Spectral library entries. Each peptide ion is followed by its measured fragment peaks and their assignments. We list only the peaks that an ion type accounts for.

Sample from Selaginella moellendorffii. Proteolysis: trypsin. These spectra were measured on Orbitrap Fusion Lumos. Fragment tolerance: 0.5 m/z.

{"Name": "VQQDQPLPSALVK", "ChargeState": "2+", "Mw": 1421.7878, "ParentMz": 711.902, "ms2": [[1276.95, 11, "b12"], [1196.92, 21, "y11 M+1"], [1195.96, 26, "y11"], [1068.82, 20, "y10 M+1"], [1067.84, 26, "y10"], [953.92, 10, "y9 M+1"], [952.81, 16, "y9"], [825.78, 60, "y8 M+1"], [824.71, 100, "y8"], [809.62, 23, "b7"], [702.88, 62, "prec-H2O++"], [662.66, 10, "y12++"], [614.51, 35, "y6"], [598.69, 45, "y11++"], [582.52, 20, "b5-NH3"], [581.49, 10, "b5-H2O"]]}
Estimated probability: 0.99